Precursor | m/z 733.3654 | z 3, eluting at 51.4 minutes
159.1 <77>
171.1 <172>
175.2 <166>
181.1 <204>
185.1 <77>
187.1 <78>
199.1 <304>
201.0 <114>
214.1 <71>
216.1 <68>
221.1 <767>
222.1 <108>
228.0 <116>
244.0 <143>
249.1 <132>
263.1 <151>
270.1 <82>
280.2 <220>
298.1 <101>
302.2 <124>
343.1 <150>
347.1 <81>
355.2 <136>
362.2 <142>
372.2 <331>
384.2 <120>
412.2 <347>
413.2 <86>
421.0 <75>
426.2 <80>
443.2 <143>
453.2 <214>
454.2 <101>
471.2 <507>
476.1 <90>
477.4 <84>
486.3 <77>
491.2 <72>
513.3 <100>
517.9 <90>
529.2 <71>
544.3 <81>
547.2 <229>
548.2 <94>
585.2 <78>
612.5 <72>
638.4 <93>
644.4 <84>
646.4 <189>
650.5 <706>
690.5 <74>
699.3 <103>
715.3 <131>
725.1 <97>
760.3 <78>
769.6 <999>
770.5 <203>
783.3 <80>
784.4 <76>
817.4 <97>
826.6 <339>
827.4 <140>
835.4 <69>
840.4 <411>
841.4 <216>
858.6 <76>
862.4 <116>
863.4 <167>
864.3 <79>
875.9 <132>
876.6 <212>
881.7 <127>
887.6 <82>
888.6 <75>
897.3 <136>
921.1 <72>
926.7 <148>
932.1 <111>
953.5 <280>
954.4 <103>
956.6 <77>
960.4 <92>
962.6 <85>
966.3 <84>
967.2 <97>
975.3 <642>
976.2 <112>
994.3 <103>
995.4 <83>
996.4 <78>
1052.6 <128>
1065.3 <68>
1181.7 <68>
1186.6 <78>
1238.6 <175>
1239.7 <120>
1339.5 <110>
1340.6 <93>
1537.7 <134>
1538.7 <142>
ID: TFPTVN[Deamidated]PTTGEVIGHVAEGDR
P(correct): 0.55
Close rivals: TFPTVNPTTGEVIGHVAEGDR picked at isotope +1 (0.30)
Taxon: Homo sapiens | Neutral mass: 2197.074 Da
Peaks accounted for, assuming the first: 175.2 (y1+ +R); 347.1 (y3+ +GD); 476.1 (y4+ +E); 547.2 (y5+ +A); 646.4 (y6+ +V); 783.3 (y7+ +H); 840.4 (y8+ +G); 421.0 (y8++); 953.5 (y9+ +I); 477.4 (y9++); 1052.6 (y10+ +V); 1181.7 (y11+ +E); 1238.6 (y12+ +G); 1339.5 (y13+ +T); 1537.7 (y15+ +PT); 769.6 (y15++); 876.6 (y17++ +VN[Deamidated]); 975.3 (y19++ +PT); 650.5 (y19+++); 249.1 (b2+ +TF); 960.4 (b9+); 826.6 (b16++); 862.4 (b17++ +A); 529.2 (y5-H2O+); 760.3 (y15-H2O++); 817.4 (b16-H2O++); 221.1 (a2+); 548.2 (y5+ M+1); 954.4 (y9+ M+1); 1239.7 (y12+ M+1); 1340.6 (y13+ M+1); 1538.7 (y15+ M+1)

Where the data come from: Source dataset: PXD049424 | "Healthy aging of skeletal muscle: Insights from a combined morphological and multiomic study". The sample under study is from Homo sapiens. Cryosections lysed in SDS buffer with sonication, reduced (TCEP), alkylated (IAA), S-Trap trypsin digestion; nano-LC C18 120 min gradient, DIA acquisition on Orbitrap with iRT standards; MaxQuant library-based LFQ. Conditions of this sample: material: skeletal muscle biopsy; clinical group: healthy (no neuromuscular disorder); extract: whole tissue protein lysate, tryptic digest. Proteolytic enzyme: trypsin. Measured on Orbitrap Fusion Lumos (HCD). Expect fragment mass errors of up to 0.5 m/z.